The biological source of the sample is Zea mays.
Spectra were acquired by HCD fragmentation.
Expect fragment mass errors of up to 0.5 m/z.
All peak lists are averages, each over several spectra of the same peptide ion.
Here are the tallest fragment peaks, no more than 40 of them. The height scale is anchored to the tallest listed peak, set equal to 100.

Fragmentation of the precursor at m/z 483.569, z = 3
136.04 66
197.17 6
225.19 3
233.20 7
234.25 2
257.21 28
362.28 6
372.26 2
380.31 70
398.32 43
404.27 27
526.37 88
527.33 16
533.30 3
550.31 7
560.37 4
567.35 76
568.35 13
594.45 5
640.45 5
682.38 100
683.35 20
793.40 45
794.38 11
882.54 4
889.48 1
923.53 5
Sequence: HFLQLQDYNDR
How sure: very high, 99%
Other candidates: none close
Theoretical neutral mass: 1447.6844 Da
Share of listed intensity explained: 91%
Explained peaks:
immonium Y 136.04
a2 257.21
b3-18 380.31
b3 398.32
y3 404.27
b4 or y8^2+ 526.37
y4-17 550.31
y4 567.35
y4 isotope 568.35
y5 682.38
y5 isotope 683.35
y6-17 793.40
y6-17 isotope 794.38
b7 882.54
y7 923.53